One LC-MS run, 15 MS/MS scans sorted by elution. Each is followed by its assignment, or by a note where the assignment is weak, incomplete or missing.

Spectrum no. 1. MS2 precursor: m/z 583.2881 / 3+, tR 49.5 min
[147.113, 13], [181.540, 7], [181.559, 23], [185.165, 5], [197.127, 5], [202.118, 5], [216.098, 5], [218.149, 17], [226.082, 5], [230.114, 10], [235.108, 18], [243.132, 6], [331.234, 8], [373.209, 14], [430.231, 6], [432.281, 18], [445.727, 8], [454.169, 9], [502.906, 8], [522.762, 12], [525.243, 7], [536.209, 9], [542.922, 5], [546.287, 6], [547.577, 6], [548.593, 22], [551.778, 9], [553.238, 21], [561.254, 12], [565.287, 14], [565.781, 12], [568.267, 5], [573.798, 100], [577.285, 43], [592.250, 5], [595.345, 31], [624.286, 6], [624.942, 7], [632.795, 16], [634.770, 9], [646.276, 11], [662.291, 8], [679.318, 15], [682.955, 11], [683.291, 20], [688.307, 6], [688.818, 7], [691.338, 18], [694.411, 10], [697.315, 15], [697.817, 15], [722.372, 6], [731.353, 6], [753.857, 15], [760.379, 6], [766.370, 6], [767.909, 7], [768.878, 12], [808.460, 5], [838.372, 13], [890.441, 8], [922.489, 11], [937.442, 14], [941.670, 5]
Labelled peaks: y1 (147.113), y3 (373.209), y9²⁺ (568.267), y10²⁺ (632.795), y11²⁺ (697.315), y12²⁺ (753.857), y12³⁺ (502.906), y10-NH3²⁺ (624.286), y11-H2O²⁺ (688.307), b11-H2O²⁺ (679.318), precursor-H2O³⁺ (577.285), y11²⁺ M+1 (697.817)
Best match: QILEENYGQK[+57.0215]DPEK
Confidence in the match: very weak
Also possible: QILEE[+57.0215]NYGQKDPEK, very weak; QILEENYGQKD[+57.0215]PEK, very weak; QILEENYGQKDPE[+57.0215]K, very weak

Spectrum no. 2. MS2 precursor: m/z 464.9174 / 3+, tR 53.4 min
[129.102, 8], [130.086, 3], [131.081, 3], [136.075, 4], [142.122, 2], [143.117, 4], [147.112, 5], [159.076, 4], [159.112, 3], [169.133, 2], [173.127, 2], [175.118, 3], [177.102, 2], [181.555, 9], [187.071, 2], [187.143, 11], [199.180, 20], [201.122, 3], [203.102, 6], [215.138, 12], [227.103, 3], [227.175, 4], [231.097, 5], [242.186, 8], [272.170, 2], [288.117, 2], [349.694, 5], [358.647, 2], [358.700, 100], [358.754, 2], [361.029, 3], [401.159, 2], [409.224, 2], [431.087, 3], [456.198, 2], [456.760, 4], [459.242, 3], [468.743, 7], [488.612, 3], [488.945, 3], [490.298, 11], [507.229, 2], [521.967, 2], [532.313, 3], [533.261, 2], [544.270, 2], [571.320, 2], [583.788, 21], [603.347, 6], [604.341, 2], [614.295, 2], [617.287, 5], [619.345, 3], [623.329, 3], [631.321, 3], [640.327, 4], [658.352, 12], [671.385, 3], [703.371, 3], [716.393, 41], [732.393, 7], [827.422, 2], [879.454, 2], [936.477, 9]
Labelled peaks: y1 (147.112), y4 (532.313), y5 (603.347), y6 (732.393), y7 (879.454), y8 (936.477), y8²⁺ (468.743), y9²⁺ (533.261), y10²⁺ (583.788), y11²⁺ (640.327), b2 (227.175), y1-H2O (129.102), y1-NH3 (130.086), y11-H2O²⁺ (631.321), a2 (199.180), precursor-NH3³⁺ (459.242), int TEG (288.117)
Best match: IITEGFEAAK[+57.0215]EK
Confidence in the match: weak
Also possible: IITEGFEAAKE[+57.0215]K, very weak

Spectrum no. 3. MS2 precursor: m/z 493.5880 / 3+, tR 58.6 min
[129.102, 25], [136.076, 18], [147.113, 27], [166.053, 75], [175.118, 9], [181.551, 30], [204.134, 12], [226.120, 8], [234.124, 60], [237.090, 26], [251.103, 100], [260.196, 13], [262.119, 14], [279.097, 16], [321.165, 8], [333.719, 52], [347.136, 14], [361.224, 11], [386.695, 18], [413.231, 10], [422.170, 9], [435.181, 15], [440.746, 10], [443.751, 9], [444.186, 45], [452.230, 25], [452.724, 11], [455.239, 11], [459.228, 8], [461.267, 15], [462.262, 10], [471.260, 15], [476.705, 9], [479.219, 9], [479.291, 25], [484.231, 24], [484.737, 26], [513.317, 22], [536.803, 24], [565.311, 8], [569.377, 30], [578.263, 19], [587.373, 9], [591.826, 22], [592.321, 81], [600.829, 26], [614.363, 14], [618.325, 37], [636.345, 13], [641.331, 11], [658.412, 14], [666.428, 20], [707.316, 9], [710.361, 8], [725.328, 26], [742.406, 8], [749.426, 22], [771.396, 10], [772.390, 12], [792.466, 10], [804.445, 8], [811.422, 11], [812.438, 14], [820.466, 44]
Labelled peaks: y1 (147.113), y2 (260.196), y5 (587.373), y6 (658.412), y8²⁺ (479.291), y9²⁺ (536.803), y10²⁺ (600.829), b2 (279.097), y1-H2O (129.102), y10-H2O²⁺ (591.826), y10-NH3²⁺ (592.321), a2 (251.103), Y immonium (136.076)
Best match: DYQDNK[+57.0215]ADVILK
Confidence in the match: moderate

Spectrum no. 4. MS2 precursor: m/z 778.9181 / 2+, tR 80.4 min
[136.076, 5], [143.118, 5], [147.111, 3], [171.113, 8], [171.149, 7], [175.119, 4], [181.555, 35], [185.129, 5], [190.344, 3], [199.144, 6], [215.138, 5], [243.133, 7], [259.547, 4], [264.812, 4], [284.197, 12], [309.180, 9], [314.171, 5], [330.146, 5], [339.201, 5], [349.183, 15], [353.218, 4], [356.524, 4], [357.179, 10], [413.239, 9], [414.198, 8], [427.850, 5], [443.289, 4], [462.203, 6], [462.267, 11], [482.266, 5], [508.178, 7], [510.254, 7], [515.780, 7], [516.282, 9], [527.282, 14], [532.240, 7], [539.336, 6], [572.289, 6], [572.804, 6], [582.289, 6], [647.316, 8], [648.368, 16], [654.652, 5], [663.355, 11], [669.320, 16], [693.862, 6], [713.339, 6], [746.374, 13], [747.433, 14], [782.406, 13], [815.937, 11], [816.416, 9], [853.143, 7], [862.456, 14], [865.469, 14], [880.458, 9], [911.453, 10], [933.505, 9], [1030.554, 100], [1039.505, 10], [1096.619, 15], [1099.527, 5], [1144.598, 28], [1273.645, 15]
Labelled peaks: y1 (175.119), y3 (349.183), y4 (462.267), y6 (648.368), y7 (747.433), y8 (862.456), y9 (933.505), y10 (1030.554), y10²⁺ (515.780), y11 (1144.598), y11²⁺ (572.804), y12 (1273.645), y13²⁺ (693.862), b2 (171.113), b3 (284.197), b4 (413.239), b5 (527.282), b5-NH3 (510.254), a2 (143.118), int AI (185.129), int IE-CO (215.138), int IE (243.133), int AIE (314.171), int IEN (357.179), y10²⁺ M+1 (516.282)
Best match: VAIENPADVSVISSR
Confidence in the match: very strong
Formula: C66H113N19O24 | Residues whose order the peaks leave open: V1-A2, S10-V11

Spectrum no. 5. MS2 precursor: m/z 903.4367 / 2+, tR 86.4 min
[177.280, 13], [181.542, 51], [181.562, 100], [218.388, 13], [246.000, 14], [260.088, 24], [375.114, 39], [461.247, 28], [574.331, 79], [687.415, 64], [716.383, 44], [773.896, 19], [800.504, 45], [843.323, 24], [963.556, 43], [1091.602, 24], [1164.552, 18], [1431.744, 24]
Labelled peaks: y4 (461.247), y5 (574.331), y6 (687.415), y7 (800.504), y8 (963.556), y12²⁺ (716.383), y13²⁺ (773.896), b2 (260.088), b3 (375.114)
Best match: [+57.0215]-SDDPDQQYLILNTAR
Confidence in the match: weak
Also possible: SD[+57.0215]DPDQQYLILNTAR, very weak

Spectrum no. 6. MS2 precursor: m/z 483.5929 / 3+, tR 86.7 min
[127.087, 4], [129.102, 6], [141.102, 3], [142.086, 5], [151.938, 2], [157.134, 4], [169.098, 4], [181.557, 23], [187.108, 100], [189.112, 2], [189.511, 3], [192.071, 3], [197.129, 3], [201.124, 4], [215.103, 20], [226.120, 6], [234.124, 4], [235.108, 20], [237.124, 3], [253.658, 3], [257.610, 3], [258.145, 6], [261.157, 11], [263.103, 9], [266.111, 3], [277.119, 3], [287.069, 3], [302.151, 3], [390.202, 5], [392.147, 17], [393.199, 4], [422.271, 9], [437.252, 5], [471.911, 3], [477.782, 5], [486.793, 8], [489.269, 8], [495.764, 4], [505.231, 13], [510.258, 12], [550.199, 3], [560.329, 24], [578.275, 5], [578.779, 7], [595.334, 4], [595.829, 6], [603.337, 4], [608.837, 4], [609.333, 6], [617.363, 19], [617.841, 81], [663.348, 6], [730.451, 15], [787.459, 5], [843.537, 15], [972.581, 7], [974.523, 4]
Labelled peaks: y2 (261.157), y3 (390.202), y4 (489.269), y5 (617.363), y6 (730.451), y7 (843.537), y7²⁺ (422.271), y8 (972.581), y8²⁺ (486.793), y9²⁺ (560.329), y10²⁺ (617.841), b2 (215.103), y10-H2O²⁺ (608.837), y10-NH3²⁺ (609.333), a2 (187.108), int DF-CO (235.108), int DF (263.103), int FE (277.119), int DFE (392.147), int DFEL (505.231)
Best match: DVDFELIKVEGK[+57.0215]
Confidence in the match: weak
Also possible: DVDFELIKVE[+57.0215]GK, very weak

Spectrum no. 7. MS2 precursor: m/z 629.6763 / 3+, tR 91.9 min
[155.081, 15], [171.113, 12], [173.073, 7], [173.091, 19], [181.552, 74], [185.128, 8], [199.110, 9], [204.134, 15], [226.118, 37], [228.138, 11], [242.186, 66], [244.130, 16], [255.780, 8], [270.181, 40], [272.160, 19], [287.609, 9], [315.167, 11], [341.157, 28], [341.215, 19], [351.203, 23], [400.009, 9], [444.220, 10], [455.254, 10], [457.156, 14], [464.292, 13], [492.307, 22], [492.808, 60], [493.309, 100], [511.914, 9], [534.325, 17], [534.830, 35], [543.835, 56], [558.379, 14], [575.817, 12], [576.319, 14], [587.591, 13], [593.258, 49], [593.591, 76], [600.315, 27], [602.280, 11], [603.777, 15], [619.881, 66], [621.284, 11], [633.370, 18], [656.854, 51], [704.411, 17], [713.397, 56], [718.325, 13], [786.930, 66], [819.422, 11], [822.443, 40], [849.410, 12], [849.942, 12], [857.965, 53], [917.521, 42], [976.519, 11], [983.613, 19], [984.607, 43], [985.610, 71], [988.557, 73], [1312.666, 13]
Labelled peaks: -
Best match: no reliable match

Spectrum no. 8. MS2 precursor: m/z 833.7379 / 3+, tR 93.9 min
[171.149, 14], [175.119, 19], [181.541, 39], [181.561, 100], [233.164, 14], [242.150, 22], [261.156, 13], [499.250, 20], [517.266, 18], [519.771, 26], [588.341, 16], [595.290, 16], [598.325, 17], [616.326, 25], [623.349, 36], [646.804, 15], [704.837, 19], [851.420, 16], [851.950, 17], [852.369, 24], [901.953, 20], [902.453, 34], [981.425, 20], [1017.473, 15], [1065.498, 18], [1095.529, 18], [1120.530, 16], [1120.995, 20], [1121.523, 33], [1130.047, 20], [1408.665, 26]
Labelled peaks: y1 (175.119), y4 (595.290), y6 (852.369), y7 (981.425), y16²⁺ (1065.498), b2 (242.150), b10²⁺ (646.804), b16²⁺ (1017.473), y17-H2O²⁺ (1120.530)
Best match: LQQLFNH[+15.9949]TM[+15.9949]FILEQEEYQR
Confidence in the match: very weak

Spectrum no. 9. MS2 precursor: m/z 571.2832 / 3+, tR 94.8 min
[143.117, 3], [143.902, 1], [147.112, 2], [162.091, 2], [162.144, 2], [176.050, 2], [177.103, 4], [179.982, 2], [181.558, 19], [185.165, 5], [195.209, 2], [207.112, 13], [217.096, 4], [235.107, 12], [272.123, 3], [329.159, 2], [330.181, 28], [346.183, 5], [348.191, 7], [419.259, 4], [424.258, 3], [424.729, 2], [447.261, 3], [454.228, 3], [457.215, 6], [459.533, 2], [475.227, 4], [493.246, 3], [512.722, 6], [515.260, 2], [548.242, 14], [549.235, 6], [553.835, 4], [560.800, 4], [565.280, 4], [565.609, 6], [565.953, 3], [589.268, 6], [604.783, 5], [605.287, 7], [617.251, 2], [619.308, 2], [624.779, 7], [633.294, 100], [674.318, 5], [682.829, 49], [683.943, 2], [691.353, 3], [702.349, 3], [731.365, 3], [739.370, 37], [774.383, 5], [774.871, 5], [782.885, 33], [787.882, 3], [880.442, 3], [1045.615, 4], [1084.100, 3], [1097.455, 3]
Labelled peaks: y3 (346.183), y4 (475.227), y5 (589.268), y6 (702.349), y9²⁺ (512.722), y10²⁺ (548.242), y11²⁺ (604.783), y12²⁺ (633.294), y13²⁺ (682.829), y14²⁺ (739.370), y14³⁺ (493.246), y15²⁺ (782.885), b2 (235.107), b3 (348.191), b4 (447.261), y3-NH3 (329.159), y4-H2O (457.215), y12-NH3²⁺ (624.779), y13-NH3²⁺ (674.318), b2-H2O (217.096), b3-H2O (330.181), a2 (207.112), precursor-H2O³⁺ (565.280), precursor-NH3³⁺ (565.609), y11²⁺ M+1 (605.287)
Best match: FSLVGIAGQDLNEGNR + a sodium ion in place of a proton (+21.982 Da) (site open)
Confidence in the match: strong

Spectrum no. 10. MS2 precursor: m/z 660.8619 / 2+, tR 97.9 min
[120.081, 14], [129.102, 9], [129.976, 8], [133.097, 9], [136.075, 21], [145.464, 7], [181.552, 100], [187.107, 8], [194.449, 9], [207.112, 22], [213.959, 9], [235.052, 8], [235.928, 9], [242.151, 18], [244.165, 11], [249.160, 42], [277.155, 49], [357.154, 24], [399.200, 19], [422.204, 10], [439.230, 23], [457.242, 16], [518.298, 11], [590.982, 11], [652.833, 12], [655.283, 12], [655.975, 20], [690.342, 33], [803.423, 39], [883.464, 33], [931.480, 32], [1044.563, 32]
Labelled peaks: y6 (690.342), y7 (803.423), y8 (931.480), y9 (1044.563), b2 (277.155), b4 (518.298), y8-H2O²⁺ (457.242), a2 (249.160), int IQ (242.151), Y immonium (136.075)
Best match: YIIQLLEEGSR
Confidence in the match: strong
Formula: C59H97N15O19 | Residues whose order the peaks leave open: Y1-I2, L6-R11

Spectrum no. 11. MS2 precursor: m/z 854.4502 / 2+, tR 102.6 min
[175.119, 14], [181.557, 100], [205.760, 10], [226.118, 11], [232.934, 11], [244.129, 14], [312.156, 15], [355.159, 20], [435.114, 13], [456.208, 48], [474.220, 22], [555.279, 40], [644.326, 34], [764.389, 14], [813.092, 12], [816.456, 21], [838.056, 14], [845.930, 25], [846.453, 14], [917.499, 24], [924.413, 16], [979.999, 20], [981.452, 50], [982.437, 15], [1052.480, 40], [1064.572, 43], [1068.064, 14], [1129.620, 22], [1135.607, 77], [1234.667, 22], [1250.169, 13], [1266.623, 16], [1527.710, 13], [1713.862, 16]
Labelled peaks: y1 (175.119), y7 (816.456), y8 (917.499), y9 (1064.572), y10 (1135.607), y11 (1234.667), b2 (244.129), b4 (474.220), b6 (644.326), b2-H2O (226.118), b3-H2O (355.159), b4-H2O (456.208), b5-H2O (555.279), precursor-NH3²⁺ (845.930)
Best match: [+57.0215]-VSETVAFTDVNSILR
Confidence in the match: moderate

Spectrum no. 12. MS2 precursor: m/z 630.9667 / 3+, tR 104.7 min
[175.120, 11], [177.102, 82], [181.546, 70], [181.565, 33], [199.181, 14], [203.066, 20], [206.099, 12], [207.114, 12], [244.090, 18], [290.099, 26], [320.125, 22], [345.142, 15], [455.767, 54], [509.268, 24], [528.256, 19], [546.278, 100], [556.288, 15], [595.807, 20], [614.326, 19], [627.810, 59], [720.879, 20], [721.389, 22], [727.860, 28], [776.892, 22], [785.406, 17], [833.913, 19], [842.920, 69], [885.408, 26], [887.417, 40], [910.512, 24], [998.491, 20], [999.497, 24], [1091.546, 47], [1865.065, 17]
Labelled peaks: y1 (175.120), y8 (1091.546), y8²⁺ (546.278), y9²⁺ (627.810), y11²⁺ (727.860), b2 (203.066), b3 (290.099), y9-CH4SO²⁺ (595.807)
Best match: SDSFSLYPQFM[+15.9949]FHLR
Confidence in the match: strong
Formula: C88H123N21O24S | Residues whose order the peaks leave open: S1-D2, S5-L6, P8-L14

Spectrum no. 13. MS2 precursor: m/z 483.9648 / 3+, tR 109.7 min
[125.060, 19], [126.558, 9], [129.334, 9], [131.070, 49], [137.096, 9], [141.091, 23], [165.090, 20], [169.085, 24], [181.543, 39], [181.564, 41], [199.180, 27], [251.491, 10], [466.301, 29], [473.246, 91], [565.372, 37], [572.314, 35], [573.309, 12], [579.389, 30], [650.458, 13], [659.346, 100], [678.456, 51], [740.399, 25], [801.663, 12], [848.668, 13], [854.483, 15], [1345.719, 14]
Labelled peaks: y4 (473.246), y5 (572.314), y6 (659.346), b6 (565.372), b7 (678.456), a7 (650.458), int PLALA (466.301), int PLALAL (579.389)
Best match: VPLALALISVSNPR
Confidence in the match: strong
Formula: C66H116N18O18 | Residues whose order the peaks leave open: V1-A6, S11-R14

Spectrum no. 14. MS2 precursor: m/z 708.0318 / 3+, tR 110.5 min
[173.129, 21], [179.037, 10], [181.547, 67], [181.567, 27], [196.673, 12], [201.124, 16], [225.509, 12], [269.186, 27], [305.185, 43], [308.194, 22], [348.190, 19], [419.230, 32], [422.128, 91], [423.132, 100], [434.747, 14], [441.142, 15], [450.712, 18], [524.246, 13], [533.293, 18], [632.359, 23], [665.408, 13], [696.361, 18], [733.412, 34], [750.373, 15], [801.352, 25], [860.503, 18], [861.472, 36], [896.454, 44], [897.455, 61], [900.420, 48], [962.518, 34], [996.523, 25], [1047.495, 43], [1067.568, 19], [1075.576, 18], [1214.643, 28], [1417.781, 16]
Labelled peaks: y4 (533.293), y5 (632.359), y6 (733.412), y7 (861.472), y8 (962.518), b7 (801.352), b8 (900.420), b8²⁺ (450.712), b9 (1047.495), b9²⁺ (524.246)
Best match: GHSNIYEVFLTQTVD[+57.0215]TLK
Confidence in the match: very weak
Also possible: GHSNIYEVFLTQTVDTLK[+57.0215], very weak

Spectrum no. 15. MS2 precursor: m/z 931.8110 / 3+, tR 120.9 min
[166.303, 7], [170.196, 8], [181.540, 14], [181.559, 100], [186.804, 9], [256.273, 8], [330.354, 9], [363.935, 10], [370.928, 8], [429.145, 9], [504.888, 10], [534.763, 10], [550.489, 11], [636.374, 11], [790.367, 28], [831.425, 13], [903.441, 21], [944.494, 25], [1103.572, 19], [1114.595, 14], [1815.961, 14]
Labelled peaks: y7 (790.367), y8 (903.441), y10 (1103.572), b6 (831.425), b7 (944.494), b9 (1114.595)
Best match: [+57.0215]-RNDFQLIGIQDGYLSLLQDSGEVR
Confidence in the match: very weak
Also possible: RND[+57.0215]FQLIGIQDGYLSLLQDSGEVR, very weak

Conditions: The sample derives from Mus musculus. Conditions of this sample: strain: immortalized bone-marrow-derived macrophages (iBMDM); material: cells; genotype: wild type; treatment: Pam3CSK4 priming then transfected Kdo2-lipid A (double stimulation); time: 6 h priming then 24 h transfection. Digestion protease: trypsin. MS instrument: LTQ Orbitrap Elite | fragmentation: HCD.